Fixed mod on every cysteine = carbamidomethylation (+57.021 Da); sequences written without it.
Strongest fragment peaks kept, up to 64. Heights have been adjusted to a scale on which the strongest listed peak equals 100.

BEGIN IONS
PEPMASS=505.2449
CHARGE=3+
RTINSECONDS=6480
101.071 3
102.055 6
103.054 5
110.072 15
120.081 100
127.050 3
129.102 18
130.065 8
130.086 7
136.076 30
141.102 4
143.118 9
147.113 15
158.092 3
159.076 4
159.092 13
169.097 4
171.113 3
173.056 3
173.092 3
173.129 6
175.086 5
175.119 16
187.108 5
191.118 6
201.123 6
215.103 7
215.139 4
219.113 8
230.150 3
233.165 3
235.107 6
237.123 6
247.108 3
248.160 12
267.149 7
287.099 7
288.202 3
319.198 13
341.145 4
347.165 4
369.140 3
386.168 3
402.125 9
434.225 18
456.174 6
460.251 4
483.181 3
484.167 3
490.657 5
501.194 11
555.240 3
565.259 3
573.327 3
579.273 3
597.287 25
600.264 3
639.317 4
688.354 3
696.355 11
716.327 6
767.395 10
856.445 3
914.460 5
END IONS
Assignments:
147.113	y1 +K
248.160	y2 +T
319.198	y3 +A
434.225	y4 +N(+0.98)
597.287	y5 +Y
696.355	y6 +V
767.395	y7 +A
914.460	y8 +F
215.103	b2 +VD
386.168	b4 +GN
501.194	b5 +D
600.264	b6 +V
129.102	y1-H2O
130.086	y1-NH3
230.150	y2-H2O
579.273	y5-H2O
369.140	b4-NH3
483.181	b5-H2O
484.167	b5-NH3
187.108	a2
143.118	int AV-CO
171.113	int AV
173.056	int DG
173.092	int AT
191.118	int FA-CO
219.113	int FA
287.099	int DGN
402.125	int DGND
120.081	Imm-F
136.076	Imm-Y
Likeliest peptide: VDGNDVFAVYN(+0.98)ATK
Estimated confidence: firm
Chemical formula: C67H100N16O24
Theoretical neutral mass: 1512.7096 Da
Error: +2.1 ppm
Matched intensity: 67%
Cleavages seen: 11 of 13
Protein: 2-oxoisovalerate dehydrogenase subunit alpha, mitochondrial (BCKDHA, P12694)
Position in protein: 298-311
Organism: Homo sapiens
Stretches of unproven order: V1-D2, G3-N4

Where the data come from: Source species: Homo sapiens. The sample: method: Q Exactive, LC-MS/MS. Peptides were generated by digestion with trypsin. MS/MS fragmentation: HCD.